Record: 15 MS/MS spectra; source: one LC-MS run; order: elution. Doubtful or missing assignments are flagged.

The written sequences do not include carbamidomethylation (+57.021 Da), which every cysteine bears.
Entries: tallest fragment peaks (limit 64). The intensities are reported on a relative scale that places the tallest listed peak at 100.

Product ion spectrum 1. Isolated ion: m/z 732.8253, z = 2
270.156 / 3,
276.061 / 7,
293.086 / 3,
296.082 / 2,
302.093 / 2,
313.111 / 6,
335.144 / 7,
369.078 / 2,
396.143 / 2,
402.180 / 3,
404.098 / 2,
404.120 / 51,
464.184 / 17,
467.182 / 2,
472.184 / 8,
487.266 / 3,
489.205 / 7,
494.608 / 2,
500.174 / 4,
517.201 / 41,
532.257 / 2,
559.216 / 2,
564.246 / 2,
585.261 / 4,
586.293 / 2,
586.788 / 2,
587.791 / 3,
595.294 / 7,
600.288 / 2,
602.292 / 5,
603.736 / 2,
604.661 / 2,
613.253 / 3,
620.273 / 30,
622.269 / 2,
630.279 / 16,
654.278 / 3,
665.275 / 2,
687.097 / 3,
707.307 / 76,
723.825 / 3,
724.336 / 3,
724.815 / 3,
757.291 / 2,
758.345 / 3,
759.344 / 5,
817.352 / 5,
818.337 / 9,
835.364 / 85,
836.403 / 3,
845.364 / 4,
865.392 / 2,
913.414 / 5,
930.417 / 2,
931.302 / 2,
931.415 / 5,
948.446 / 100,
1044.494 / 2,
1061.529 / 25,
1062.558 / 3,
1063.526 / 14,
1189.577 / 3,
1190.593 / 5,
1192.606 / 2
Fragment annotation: [(335.144, "y2 +CR"), (464.184, "y3 +E"), (620.273, "y5 +GV"), (707.307, "y6 +S"), (835.364, "y7 +Q"), (948.446, "y8 +L"), (1061.529, "y9 +I"), (1189.577, "y10 +Q"), (595.294, "y10 2+"), (276.061, "b2 +DC"), (404.120, "b3 +Q"), (517.201, "b4 +I"), (630.279, "b5 +L"), (758.345, "b6 +Q"), (845.364, "b7 +S"), (817.352, "y7-H2O"), (818.337, "y7-NH3"), (931.415, "y8-NH3"), (1044.494, "y9-NH3"), (586.293, "y10-H2O 2+"), (586.788, "y10-NH3 2+"), (500.174, "b4-NH3"), (613.253, "b5-NH3"), (489.205, "a4"), (602.292, "a5"), (723.825, "prec-H2O 2+")]
Candidates:
* DCQILQSGVECR [confident, 99%]
Cleavages seen: 8 of 11
Order taken from the database: D1-C2, G8-V9, C11-R12

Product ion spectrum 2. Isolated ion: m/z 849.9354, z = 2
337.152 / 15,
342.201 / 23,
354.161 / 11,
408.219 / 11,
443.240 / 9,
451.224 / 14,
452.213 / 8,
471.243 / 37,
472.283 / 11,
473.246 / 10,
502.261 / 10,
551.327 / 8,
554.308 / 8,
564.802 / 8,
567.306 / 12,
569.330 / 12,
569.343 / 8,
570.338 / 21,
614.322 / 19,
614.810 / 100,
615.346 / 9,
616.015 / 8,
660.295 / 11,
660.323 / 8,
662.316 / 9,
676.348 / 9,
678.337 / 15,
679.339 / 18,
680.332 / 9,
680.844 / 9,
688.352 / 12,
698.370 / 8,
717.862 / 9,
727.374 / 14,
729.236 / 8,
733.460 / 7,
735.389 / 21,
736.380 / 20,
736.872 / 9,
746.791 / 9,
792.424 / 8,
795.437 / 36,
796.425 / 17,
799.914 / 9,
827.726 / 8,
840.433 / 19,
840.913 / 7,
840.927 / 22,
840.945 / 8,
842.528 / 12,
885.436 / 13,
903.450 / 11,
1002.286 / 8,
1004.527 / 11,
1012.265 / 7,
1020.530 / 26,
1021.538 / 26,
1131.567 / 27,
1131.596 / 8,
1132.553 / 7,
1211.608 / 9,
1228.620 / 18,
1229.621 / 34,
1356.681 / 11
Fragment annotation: [(472.283, "y4"), (569.343, "y5 +P"), (698.370, "y6 +E"), (795.437, "y7 +P"), (1020.530, "y9 +PQ"), (1131.567, "y10 +Q(-17.03)"), (1228.620, "y11 +P"), (614.810, "y11 2+"), (342.201, "b3 +VEI"), (471.243, "b4 +E"), (679.339, "b6 +PQ(-17.03)"), (551.327, "y5-H2O"), (502.261, "y9-NH3 2+"), (1211.608, "y11-NH3"), (727.374, "y13-NH3 2+"), (662.316, "b6-NH3"), (840.927, "prec-H2O 2+"), (452.213, "int PQPE"), (660.295, "int PQ(-17.03)PQPE"), (1021.538, "y9 iso1")]
Candidates:
* VEIEPQ(-17.03)PQPEPTPVR [tentative, 50%]
* VEIEPQPQ(-17.03)PEPTPVR [doubtful, 25%]
* none of these [doubtful, 25%]

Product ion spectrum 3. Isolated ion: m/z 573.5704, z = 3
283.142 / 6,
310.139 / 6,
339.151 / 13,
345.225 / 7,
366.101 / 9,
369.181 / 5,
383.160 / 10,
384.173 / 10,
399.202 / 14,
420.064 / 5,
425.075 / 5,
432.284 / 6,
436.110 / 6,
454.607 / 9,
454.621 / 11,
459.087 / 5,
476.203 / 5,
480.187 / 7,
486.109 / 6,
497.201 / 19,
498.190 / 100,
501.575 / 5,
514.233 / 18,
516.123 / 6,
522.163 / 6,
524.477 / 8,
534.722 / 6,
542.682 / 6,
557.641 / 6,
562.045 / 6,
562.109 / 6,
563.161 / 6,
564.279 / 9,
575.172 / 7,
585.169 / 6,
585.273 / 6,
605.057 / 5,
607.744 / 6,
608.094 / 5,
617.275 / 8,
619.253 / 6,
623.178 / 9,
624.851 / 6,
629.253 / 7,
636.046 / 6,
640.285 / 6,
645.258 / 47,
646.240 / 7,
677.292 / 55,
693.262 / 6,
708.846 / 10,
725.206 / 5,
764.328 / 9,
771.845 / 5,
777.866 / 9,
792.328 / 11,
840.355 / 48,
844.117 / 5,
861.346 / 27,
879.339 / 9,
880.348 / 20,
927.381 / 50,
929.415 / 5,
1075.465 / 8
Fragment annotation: [(399.202, "y3 +SHR"), (514.233, "y4 +D"), (677.292, "y5 +Y"), (339.151, "y5 2+"), (840.355, "y6 +Y"), (927.381, "y7 +S"), (498.190, "b5"), (645.258, "b6 +F"), (792.328, "b7 +F"), (497.201, "y4-NH3"), (383.160, "b4-H2O"), (480.187, "b5-H2O"), (861.346, "b8-H2O"), (764.328, "a7")]
Candidates:
* QSAND(-18.01)FFSYYDSHR [doubtful, 35%]
* QS(-18.01)ANDFFSYYDSHR [doubtful, 35%]
* none of these [doubtful, 30%]

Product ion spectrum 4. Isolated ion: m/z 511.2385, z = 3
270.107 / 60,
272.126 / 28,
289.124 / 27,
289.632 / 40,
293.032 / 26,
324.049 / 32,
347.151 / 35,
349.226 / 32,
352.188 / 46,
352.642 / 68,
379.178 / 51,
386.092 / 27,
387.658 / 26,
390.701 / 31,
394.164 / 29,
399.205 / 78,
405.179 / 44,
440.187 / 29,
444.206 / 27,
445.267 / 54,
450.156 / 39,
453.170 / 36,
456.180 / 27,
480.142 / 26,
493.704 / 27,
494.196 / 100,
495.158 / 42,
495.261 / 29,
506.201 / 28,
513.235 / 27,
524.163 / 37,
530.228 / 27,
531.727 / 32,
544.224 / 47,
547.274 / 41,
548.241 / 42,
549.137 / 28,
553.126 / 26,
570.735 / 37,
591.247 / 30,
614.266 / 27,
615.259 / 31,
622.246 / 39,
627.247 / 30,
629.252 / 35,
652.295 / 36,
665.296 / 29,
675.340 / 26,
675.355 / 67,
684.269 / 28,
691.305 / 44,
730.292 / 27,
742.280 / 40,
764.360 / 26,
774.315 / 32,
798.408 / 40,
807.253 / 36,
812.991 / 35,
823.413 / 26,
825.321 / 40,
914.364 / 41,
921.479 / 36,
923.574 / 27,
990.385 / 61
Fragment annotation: [(798.408, "y7"), (493.704, "b8 2+"), (544.224, "b9 2+ +T"), (390.701, "y7-H2O 2+"), (570.735, "b10-H2O 2+")]
Candidates:
* PFDCTLHDTALNK [doubtful, 30%]
* none of these [leaning, 70%]

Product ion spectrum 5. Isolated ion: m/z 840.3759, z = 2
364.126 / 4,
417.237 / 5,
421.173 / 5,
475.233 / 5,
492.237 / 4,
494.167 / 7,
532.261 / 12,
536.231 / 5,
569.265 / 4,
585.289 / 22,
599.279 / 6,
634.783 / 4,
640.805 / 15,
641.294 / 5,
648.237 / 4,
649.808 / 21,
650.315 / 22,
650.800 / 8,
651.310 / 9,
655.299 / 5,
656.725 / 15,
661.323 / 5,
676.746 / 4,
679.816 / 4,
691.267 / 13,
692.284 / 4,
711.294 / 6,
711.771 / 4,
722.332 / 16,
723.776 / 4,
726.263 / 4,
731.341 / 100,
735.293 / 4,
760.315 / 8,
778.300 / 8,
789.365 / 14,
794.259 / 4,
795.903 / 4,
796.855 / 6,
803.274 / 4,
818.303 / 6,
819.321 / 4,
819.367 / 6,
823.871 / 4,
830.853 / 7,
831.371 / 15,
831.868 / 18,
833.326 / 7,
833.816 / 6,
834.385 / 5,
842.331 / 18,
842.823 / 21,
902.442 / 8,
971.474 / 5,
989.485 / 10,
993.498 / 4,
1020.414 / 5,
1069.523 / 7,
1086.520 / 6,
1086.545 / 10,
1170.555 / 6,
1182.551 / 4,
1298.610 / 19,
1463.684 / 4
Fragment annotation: [(417.237, "y3 +LER"), (532.261, "y4 +D"), (789.365, "y6 +EQ"), (902.442, "y7 +L"), (989.485, "y8 +S"), (1086.545, "y9 +P"), (585.289, "y10 2+ +T(-18.01)"), (1298.610, "y11 +E"), (649.808, "y11 2+"), (731.341, "y12 2+ +Y"), (796.855, "y13 2+ +M"), (691.267, "b6"), (778.300, "b7 +S"), (1020.414, "b9 +LE"), (971.474, "y8-H2O"), (1069.523, "y9-NH3"), (640.805, "y11-H2O 2+"), (641.294, "y11-NH3 2+"), (722.332, "y12-H2O 2+"), (364.126, "b3-H2O"), (831.371, "prec-H2O 2+"), (831.868, "prec-NH3 2+"), (650.315, "y11 2+ iso1")]
Candidates:
* SMYET(-18.01)PSLEQDLER [tentative, 55%]
* SMYE(-18.01)TPSLEQDLER [doubtful, 35%]
* none of these [doubtful, 10%]

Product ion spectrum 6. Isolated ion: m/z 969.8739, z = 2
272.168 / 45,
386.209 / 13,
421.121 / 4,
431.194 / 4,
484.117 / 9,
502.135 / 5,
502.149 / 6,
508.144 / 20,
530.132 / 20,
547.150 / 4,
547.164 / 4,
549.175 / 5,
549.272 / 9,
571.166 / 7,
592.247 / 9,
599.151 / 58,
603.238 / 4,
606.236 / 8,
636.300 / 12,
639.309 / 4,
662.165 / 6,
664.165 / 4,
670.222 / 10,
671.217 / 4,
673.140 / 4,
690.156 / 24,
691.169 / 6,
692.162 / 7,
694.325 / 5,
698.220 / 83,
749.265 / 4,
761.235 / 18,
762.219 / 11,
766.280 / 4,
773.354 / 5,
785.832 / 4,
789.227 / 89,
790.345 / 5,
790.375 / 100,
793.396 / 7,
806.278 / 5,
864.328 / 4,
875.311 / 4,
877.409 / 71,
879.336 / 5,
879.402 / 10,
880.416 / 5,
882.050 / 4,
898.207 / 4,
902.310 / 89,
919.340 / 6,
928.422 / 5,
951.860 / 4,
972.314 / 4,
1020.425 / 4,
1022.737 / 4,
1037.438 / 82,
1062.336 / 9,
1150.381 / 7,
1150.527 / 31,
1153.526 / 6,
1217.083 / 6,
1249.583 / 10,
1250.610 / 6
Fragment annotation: no ion series assigned
Candidates: no peptide assigned

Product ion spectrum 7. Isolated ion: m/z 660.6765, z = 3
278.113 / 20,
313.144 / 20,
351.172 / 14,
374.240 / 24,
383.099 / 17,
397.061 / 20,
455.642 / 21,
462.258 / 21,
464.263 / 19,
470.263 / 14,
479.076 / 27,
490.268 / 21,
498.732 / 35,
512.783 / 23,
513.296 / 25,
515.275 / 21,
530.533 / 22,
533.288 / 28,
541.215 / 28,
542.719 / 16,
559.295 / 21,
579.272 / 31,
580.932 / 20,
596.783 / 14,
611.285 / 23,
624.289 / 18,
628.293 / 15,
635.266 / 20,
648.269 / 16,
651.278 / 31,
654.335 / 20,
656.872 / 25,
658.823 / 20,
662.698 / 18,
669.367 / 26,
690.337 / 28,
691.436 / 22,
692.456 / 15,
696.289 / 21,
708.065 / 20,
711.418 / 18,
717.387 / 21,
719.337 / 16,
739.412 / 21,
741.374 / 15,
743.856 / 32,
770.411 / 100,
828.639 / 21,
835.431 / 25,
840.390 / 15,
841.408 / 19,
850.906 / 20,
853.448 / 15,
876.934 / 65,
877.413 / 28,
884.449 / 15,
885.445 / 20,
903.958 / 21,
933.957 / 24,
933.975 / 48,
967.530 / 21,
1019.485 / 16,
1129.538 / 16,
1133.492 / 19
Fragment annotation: [(462.258, "y4"), (717.387, "y7 +SPA"), (885.445, "y9 +N(-17.03)A"), (877.413, "y16 2+"), (933.975, "y17 2+ +L"), (374.240, "b3 +LLF"), (739.412, "b6 +EVH"), (853.448, "b7 +N"), (770.411, "y8-H2O"), (498.732, "y10-H2O 2+"), (835.431, "b7-H2O"), (711.418, "a6"), (351.172, "int VHN")]
Candidates:
* LLFEVHNIEN(-17.03)ASPATVSR [tentative, 40%]
* none of these [tentative, 60%]

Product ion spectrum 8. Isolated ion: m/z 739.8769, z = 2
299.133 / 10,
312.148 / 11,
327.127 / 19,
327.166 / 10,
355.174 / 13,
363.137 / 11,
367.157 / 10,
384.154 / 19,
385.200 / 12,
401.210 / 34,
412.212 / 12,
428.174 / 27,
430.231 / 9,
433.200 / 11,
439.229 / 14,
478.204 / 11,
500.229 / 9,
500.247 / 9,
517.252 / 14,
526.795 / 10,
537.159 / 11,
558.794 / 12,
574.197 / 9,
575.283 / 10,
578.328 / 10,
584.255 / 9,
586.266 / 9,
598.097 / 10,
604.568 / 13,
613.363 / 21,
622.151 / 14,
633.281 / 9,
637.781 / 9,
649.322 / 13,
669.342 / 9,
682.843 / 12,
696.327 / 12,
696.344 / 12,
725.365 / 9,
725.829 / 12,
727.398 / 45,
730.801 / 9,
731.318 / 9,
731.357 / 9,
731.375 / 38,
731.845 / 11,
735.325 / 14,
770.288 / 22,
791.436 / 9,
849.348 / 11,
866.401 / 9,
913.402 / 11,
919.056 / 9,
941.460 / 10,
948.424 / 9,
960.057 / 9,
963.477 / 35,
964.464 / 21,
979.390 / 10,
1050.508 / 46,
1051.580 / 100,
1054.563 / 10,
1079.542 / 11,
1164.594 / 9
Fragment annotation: [(401.210, "y3 +PER"), (613.363, "y5 +VL"), (727.398, "y6 +N"), (1051.580, "y9 +PQV"), (327.127, "b3 +PND"), (428.174, "b4 +T"), (866.401, "b8"), (682.843, "y12-NH3 2+"), (735.325, "b7-NH3"), (948.424, "b9-NH3"), (299.133, "a3"), (731.375, "prec-NH3 2+"), (327.166, "int TPQ"), (439.229, "int PQVN")]
Candidates:
* PNDTPQVNVLPER [leaning, 75%]
* none of these [doubtful, 25%]

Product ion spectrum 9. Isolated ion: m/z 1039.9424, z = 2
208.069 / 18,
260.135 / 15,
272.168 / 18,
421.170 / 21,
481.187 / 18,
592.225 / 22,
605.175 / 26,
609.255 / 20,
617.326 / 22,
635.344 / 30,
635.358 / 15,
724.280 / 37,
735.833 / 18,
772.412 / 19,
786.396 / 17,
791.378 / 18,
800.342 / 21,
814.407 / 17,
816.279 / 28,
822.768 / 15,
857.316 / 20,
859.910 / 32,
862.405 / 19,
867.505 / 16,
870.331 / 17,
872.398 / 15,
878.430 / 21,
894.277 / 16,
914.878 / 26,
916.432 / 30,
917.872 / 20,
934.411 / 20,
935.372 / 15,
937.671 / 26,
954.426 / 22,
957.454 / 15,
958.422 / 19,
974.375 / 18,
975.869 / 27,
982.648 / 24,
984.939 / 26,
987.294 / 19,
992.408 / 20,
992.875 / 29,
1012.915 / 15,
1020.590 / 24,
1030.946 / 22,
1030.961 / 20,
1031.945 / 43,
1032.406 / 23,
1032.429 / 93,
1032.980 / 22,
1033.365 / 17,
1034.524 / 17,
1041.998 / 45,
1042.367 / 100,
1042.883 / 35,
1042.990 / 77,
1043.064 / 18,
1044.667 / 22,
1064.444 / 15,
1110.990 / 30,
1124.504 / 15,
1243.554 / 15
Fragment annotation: [(272.168, "y2 +PR"), (635.358, "y5 +SYL"), (772.412, "y6 +H"), (481.187, "b4"), (724.280, "b6 +EN"), (592.225, "b5-H2O"), (870.331, "b7-NH3"), (1030.946, "prec-H2O 2+")]
Candidates:
* SEYTENYPCYHSYLPR [tentative, 50%]
* none of these [tentative, 50%]

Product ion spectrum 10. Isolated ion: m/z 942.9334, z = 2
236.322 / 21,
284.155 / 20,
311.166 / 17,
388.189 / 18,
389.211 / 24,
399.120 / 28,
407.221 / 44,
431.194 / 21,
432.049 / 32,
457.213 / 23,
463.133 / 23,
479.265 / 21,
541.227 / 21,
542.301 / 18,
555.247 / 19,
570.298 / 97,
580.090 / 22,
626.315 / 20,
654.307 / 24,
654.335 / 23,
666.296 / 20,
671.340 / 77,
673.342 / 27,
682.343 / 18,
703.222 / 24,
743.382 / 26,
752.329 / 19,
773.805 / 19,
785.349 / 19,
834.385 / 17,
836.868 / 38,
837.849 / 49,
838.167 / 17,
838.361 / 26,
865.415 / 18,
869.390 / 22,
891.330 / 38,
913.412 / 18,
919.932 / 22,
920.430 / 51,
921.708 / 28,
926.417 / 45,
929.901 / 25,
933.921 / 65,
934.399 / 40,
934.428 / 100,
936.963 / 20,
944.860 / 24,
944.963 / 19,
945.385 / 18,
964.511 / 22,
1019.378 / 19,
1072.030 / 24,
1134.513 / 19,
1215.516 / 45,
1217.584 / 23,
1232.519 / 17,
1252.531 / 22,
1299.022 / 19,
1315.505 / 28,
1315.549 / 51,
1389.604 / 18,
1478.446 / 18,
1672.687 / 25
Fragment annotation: no ion series assigned
Candidates: no peptide assigned

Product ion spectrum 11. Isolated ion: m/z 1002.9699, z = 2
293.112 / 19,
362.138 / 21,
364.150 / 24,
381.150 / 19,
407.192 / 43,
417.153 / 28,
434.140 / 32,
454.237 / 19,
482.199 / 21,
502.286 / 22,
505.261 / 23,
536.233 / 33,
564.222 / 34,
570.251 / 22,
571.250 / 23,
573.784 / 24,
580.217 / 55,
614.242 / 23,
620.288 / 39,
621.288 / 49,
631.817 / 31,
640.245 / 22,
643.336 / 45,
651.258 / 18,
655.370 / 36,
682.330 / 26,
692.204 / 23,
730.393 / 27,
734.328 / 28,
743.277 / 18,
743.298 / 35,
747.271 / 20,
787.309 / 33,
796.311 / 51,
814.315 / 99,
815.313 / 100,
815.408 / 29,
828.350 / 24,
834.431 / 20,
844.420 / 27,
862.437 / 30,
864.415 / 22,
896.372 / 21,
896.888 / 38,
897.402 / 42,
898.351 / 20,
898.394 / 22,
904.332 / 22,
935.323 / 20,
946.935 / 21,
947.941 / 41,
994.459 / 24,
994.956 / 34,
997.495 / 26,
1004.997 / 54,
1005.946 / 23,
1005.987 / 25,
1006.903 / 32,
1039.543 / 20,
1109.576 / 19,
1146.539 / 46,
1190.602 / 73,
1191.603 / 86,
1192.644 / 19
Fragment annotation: [(407.192, "y3 +MEK"), (536.233, "y4 +E"), (1190.602, "y10"), (580.217, "b5"), (743.277, "b6 +Y"), (814.315, "b7 +A"), (796.311, "b7-H2O"), (815.313, "b7 iso1"), (1191.603, "y10 iso1")]
Candidates:
* YSEAEYAPPIYIAEMEK picked at isotope +1 [leaning, 80%]
* none of these [doubtful, 20%]

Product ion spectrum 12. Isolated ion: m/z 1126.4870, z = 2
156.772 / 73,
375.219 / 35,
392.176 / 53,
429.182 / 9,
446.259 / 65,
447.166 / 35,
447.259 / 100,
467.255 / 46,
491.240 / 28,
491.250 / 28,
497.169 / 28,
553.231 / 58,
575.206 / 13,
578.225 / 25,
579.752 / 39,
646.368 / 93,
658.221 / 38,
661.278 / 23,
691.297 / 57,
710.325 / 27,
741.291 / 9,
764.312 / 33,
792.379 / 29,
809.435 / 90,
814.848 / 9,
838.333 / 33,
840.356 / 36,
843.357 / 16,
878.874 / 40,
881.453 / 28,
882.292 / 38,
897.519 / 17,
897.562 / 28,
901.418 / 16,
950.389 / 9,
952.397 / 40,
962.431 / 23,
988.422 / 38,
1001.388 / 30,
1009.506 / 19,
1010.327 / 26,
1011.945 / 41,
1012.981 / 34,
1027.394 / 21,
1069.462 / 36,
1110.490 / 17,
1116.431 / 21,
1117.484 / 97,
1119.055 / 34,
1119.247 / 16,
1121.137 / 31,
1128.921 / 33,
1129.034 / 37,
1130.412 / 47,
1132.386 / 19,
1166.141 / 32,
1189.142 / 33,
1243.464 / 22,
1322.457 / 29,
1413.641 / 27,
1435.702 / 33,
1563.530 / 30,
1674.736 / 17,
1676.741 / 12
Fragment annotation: [(375.219, "y3 +VEK"), (446.259, "y4 +A"), (646.368, "y6 +SL"), (809.435, "y7 +Y"), (1009.506, "y9 +Q(+0.98)A"), (1674.736, "y14"), (392.176, "b3 +LDY"), (491.250, "b4 +V"), (840.356, "b7 +SMM"), (1243.464, "b10 +CNE"), (691.297, "b6-H2O"), (1117.484, "prec-H2O 2+")]
Candidates:
* LDYVSMMCNEQ(+0.98)AYSLAVEK [doubtful, 30%]
* LDYVSMMCNEQ(+0.98)AYSIAVEK [doubtful, 30%]
* none of these [tentative, 40%]

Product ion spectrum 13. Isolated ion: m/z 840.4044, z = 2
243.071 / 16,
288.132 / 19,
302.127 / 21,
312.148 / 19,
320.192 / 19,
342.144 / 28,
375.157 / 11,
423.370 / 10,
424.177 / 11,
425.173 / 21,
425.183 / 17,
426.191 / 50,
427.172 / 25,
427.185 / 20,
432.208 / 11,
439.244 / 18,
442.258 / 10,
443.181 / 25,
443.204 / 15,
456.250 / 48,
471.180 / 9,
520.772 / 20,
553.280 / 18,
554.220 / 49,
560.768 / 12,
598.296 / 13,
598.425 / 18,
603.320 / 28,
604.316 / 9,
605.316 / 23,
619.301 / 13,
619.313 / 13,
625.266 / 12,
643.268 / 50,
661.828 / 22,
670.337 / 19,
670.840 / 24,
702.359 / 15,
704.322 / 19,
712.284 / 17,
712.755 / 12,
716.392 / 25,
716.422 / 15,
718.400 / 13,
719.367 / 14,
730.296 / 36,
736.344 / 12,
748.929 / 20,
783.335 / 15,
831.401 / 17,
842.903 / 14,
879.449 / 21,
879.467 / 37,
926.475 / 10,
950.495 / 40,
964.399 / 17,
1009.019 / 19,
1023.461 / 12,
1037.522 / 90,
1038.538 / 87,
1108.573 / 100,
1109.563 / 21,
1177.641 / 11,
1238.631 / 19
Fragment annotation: [(456.250, "y4"), (603.320, "y5 +F"), (716.422, "y6 +L"), (879.467, "y7 +Y"), (950.495, "y8 +A"), (1037.522, "y9 +S"), (1108.573, "y10 +A"), (619.313, "y11 2+ +E"), (719.367, "y13 2+ +VT"), (342.144, "b3 +(-18.01)-EMV"), (443.204, "b4 +T"), (643.268, "b6 +EA"), (730.296, "b7 +S"), (964.399, "b9 +AY"), (425.183, "b4-H2O"), (554.220, "b5-H2O"), (625.266, "b6-H2O"), (712.284, "b7-H2O"), (783.335, "b8-H2O"), (831.401, "prec-H2O 2+")]
Candidates:
* (-18.01)-EMVTEASAYLFHATK [leaning, 65%]
* none of these [doubtful, 35%]

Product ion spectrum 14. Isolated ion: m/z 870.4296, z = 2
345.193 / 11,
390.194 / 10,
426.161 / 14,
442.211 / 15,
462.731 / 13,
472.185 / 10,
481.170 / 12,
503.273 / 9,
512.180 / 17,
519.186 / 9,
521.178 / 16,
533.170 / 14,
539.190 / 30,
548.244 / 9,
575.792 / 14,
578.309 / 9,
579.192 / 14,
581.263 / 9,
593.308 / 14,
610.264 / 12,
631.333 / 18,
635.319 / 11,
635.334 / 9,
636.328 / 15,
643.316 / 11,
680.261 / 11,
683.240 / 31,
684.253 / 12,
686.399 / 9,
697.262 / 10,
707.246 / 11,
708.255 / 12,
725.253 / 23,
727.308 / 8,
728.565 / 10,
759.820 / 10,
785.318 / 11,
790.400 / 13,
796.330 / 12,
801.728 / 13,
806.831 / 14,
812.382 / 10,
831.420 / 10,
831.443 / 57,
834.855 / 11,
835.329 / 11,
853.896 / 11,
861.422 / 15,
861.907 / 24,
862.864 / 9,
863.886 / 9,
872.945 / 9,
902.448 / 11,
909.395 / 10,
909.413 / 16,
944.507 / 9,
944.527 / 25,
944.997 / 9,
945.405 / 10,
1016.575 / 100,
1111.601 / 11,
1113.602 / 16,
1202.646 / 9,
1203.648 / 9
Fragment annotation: [(578.309, "y5"), (635.319, "y6 +G"), (831.443, "y8 +PV"), (944.527, "y9 +L"), (683.240, "b5"), (796.330, "b6 +I"), (909.413, "b7 +L"), (519.186, "b4-NH3"), (861.422, "prec-H2O 2+"), (861.907, "prec-NH3 2+")]
Candidates:
* MQEFM(+15.99)ILPVGAANFR [tentative, 55%]
* M(+15.99)QEFMILPVGAANFR [doubtful, 5%]
* none of these [tentative, 40%]

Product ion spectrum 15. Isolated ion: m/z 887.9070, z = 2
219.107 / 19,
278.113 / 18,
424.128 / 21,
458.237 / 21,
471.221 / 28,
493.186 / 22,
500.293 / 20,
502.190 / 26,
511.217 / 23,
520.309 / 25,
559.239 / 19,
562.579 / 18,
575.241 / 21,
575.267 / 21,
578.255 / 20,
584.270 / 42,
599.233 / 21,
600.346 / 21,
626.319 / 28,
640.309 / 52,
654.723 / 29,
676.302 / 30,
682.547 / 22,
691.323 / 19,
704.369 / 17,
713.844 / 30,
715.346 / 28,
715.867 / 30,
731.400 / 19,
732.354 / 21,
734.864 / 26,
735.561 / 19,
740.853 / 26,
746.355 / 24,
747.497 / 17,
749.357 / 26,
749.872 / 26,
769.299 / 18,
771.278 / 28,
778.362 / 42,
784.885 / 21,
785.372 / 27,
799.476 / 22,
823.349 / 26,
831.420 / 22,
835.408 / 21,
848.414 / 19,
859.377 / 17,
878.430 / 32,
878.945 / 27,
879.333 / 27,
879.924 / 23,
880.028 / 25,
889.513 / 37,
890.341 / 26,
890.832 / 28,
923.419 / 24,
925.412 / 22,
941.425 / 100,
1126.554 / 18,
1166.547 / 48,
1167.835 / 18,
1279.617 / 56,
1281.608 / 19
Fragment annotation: [(278.113, "y3 +AGM"), (578.255, "b5"), (691.323, "b6 +L"), (778.362, "b7 +S"), (941.425, "b8 +Y"), (471.221, "b8 2+"), (1166.547, "b10 +PQ"), (1279.617, "b11 +L"), (640.309, "b11 2+"), (713.844, "b12 2+ +F"), (749.357, "b13 2+ +A"), (784.885, "b14 2+ +A"), (923.419, "b8-H2O"), (575.267, "b10-NH3 2+"), (740.853, "b13-NH3 2+")]
Candidates:
* HPEDVLSYPQLFAAGM [fairly confident, 90%]
Cleavages seen: 9 of 15
Order taken from the database: H1-V5, P9-Q10, G15-M16

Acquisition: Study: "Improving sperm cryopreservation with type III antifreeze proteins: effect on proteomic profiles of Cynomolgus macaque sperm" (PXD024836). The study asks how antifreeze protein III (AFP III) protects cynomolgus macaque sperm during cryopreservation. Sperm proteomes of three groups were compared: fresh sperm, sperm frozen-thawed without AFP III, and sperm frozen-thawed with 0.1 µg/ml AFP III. Sample details: organism: Macaca fascicularis; material: sperm. Peptides were generated by digestion with trypsin. The spectra were recorded on timsTOF Pro.